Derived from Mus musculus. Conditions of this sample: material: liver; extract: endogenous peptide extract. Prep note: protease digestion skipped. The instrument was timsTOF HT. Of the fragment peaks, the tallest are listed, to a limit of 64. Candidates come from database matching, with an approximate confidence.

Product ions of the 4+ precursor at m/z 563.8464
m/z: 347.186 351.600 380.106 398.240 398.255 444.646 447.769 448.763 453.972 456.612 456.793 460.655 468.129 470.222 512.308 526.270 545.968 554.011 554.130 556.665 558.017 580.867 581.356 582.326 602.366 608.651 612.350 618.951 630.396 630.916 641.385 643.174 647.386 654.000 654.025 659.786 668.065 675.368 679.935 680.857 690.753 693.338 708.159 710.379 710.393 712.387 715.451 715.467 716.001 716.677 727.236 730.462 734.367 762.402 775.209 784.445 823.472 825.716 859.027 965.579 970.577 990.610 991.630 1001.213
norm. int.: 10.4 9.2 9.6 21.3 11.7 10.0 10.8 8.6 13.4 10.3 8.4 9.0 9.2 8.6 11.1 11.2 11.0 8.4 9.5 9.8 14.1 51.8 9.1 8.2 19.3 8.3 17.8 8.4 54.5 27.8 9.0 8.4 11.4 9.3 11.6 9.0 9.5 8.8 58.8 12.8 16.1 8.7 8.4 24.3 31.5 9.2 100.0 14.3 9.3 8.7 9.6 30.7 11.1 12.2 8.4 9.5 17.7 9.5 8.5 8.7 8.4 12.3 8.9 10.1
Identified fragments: 347.186 = b7-NH3^2+ | 580.867 = y10^2+ | 602.366 = y5 | 630.396 = y11^2+ | 647.386 = y18^3+ | 679.935 = y12^2+ | 710.393 = b7 | 715.451 = y13^2+ | 730.462 = y6 | 823.472 = b8 | 970.577 = y18^2+ | 990.610 = y8
Candidates:
1. ALKQPDGIAVVGIFLKIGREK (high)
Modifications: none | Formula: C104H178N28O27 | Theoretical neutral mass: 2251.3416 Da | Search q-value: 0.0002 | From protein: Carbonic anhydrase 3 (Ca3, P16015) | Taxon: Mus musculus | Measured neutral mass: 2251.356 Da